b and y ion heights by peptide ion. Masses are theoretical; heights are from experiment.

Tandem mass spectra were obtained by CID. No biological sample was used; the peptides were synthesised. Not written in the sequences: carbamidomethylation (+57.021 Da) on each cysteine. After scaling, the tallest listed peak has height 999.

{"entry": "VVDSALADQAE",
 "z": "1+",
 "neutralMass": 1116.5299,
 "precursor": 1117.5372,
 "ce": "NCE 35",
 "mass": [472.240, 533.220, 585.324, 646.304, 656.361, 717.341, 771.388, 804.373, 899.447, 919.400, 970.484, 1018.469],
 "i": [20, 30, 80, 80, 150, 20, 180, 40, 420, 80, 999, 30],
 "ion": ["b5", "y5", "b6", "y6", "b7", "y7", "b8", "y8", "b9", "y9", "b10", "y10"]}

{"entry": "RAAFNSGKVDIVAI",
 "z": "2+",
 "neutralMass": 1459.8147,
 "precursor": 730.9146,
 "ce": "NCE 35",
 "mass": [228.146, 299.183, 302.207, 379.245, 415.292, 416.725, 446.251, 451.271, 466.259, 508.293, 523.773, 530.318, 560.294, 580.315, 581.827, 617.346, 629.849, 647.326, 652.864, 665.367, 704.347, 757.482, 814.503, 832.442, 901.535, 931.511, 1015.578, 1046.538, 1159.622, 1233.684, 1258.690, 1304.721],
 "i": [20, 110, 40, 40, 80, 30, 170, 20, 160, 20, 410, 130, 230, 360, 150, 230, 929, 280, 30, 999, 250, 20, 60, 290, 30, 390, 20, 250, 120, 10, 30, 10],
 "ion": ["b2", "b3", "y3", "y7^2", "y4", "b8^2", "b4", "y9^2", "b9^2", "y10^2", "b10^2", "y5", "b5", "b11^2", "y11^2", "y12^2", "b12^2", "b6", "y13^2", "b13^2", "b7", "y7", "y8", "b8", "y9", "b9", "y10", "b10", "b11", "y12", "b12", "y13"]}

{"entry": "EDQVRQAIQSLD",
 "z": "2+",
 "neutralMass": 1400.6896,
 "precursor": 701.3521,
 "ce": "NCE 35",
 "mass": [247.129, 334.161, 373.135, 414.204, 462.219, 470.746, 472.204, 515.288, 534.775, 575.304, 578.291, 579.317, 628.305, 634.833, 636.831, 646.341, 756.363, 774.399, 827.401, 930.500, 940.485, 1029.569, 1068.543, 1155.575],
 "i": [45, 101, 56, 22, 326, 157, 56, 45, 135, 101, 584, 427, 79, 999, 101, 56, 45, 34, 180, 79, 696, 56, 438, 67],
 "ion": ["y2", "y3", "b3", "b7^2", "y4", "b8^2", "b4", "y9^2", "b9^2", "y5", "b10^2", "y10^2", "b5", "b11^2", "y11^2", "y6", "b6", "y7", "b7", "y8", "b8", "y9", "b9", "b10"]}

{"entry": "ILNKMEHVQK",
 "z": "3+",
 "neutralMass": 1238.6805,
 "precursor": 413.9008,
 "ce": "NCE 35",
 "mass": [147.113, 227.175, 256.153, 275.171, 341.218, 365.202, 374.240, 386.195, 433.731, 450.242, 469.313, 483.265, 507.263, 511.299, 547.295, 563.805, 640.341, 729.396, 771.382],
 "i": [30, 100, 40, 20, 20, 20, 70, 50, 50, 70, 20, 40, 999, 50, 70, 679, 40, 10, 50],
 "ion": ["y1", "b2", "y4^2", "y2", "b3", "b6^2", "y3", "y6^2", "b7^2", "y7^2", "b4", "b8^2", "y8^2", "y4", "b9^2", "y9^2", "y5", "b6", "y6"]}

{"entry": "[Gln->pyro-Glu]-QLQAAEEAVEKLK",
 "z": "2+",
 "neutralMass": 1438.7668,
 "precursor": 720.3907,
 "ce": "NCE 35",
 "mass": [225.123, 260.197, 353.182, 388.292, 424.219, 473.266, 495.256, 508.785, 517.334, 544.303, 590.796, 608.333, 616.403, 624.299, 687.440, 753.341, 816.483, 824.378, 923.447, 945.525, 1016.562, 1052.490, 1087.599, 1293.668],
 "i": [50, 70, 999, 130, 699, 10, 360, 70, 210, 180, 20, 70, 180, 140, 380, 170, 519, 220, 110, 739, 539, 30, 270, 150],
 "ion": ["b2", "y2", "b3", "y3", "b4", "y8^2", "b5", "y9^2", "y4", "y10^2", "b11^2", "y11^2", "y5", "b6", "y6", "b7", "y7", "b8", "b9", "y8", "y9", "b10", "y10", "b12"]}

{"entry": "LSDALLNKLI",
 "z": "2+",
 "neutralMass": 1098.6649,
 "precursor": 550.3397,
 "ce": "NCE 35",
 "mass": [201.123, 316.150, 373.281, 387.187, 392.768, 428.250, 484.792, 487.324, 493.798, 500.271, 600.408, 613.356, 713.492, 784.529, 855.493, 899.556, 968.578, 986.588],
 "i": [156, 78, 312, 343, 31, 156, 796, 734, 47, 905, 999, 468, 343, 94, 219, 328, 328, 62],
 "ion": ["b2", "b3", "y3", "b4", "y7^2", "b8^2", "b9^2", "y4", "y9^2", "b5", "y5", "b6", "y6", "y7", "b8", "y8", "b9", "y9"]}

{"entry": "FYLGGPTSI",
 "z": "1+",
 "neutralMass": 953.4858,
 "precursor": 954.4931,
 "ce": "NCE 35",
 "mass": [311.139, 417.234, 424.223, 474.256, 481.245, 531.277, 538.266, 635.319, 644.361, 736.366, 807.425, 823.398],
 "i": [10, 400, 40, 320, 10, 300, 100, 70, 829, 330, 60, 999],
 "ion": ["b2", "y4", "b3", "y5", "b4", "y6", "b5", "b6", "y7", "b7", "y8", "b8"]}

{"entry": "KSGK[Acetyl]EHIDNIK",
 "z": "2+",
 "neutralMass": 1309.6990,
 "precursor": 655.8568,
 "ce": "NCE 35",
 "mass": [216.134, 260.197, 355.185, 374.240, 443.261, 469.241, 489.267, 519.783, 526.262, 548.293, 572.304, 582.804, 591.809, 602.351, 709.363, 739.410, 822.447, 868.452, 937.474, 1038.558, 1051.517, 1095.579, 1164.601, 1182.611],
 "i": [10, 40, 20, 290, 80, 100, 190, 40, 500, 180, 140, 539, 999, 210, 120, 190, 190, 110, 579, 30, 100, 120, 300, 260],
 "ion": ["b2", "y2", "b6^2", "y3", "b4", "b8^2", "y4", "y8^2", "b9^2", "y9^2", "b5", "b10^2", "y10^2", "y5", "b6", "y6", "b7", "y7", "b8", "y8", "b9", "y9", "b10", "y10"]}

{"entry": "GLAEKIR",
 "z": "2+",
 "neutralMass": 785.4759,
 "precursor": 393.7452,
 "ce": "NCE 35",
 "mass": [171.113, 175.119, 242.150, 273.174, 288.203, 308.692, 365.235, 371.193, 416.298, 545.341, 612.372, 616.378],
 "i": [210, 100, 100, 20, 180, 999, 140, 100, 330, 370, 60, 779],
 "ion": ["b2", "y1", "b3", "y4^2", "y2", "y5^2", "y6^2", "b4", "y3", "y4", "b6", "y5"]}

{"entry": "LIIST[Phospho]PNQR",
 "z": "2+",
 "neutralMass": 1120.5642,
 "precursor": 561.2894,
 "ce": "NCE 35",
 "mass": [175.119, 227.175, 303.178, 340.259, 391.663, 417.220, 427.292, 448.205, 504.747, 514.273, 608.305, 695.287, 782.319, 895.403],
 "i": [10, 280, 10, 120, 10, 10, 50, 999, 40, 260, 20, 80, 450, 529],
 "ion": ["y1", "b2", "y2", "b3", "y6^2", "y3", "b4", "y7^2", "y8^2", "y4", "b5", "y5", "y6", "y7"]}

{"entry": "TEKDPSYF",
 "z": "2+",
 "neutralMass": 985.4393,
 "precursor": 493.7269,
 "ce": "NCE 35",
 "mass": [166.086, 231.098, 329.150, 329.656, 359.193, 411.187, 416.182, 474.219, 513.234, 628.261, 658.304, 756.356, 821.368, 885.399],
 "i": [500, 250, 529, 60, 30, 539, 30, 130, 80, 70, 370, 819, 999, 30],
 "ion": ["y1", "b2", "y2", "b6^2", "b3", "b7^2", "y3", "b4", "y4", "y5", "b6", "y6", "b7", "y7"]}

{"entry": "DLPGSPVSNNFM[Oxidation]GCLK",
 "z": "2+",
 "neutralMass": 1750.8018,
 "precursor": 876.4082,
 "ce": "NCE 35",
 "mass": [470.225, 641.800, 685.316, 753.378, 762.353, 818.895, 867.421, 1086.471, 1282.592],
 "i": [10, 40, 10, 80, 999, 50, 20, 40, 90],
 "ion": ["b5", "y11^2", "y12^2", "b8", "y14^2", "y15^2", "b9", "y9", "y11"]}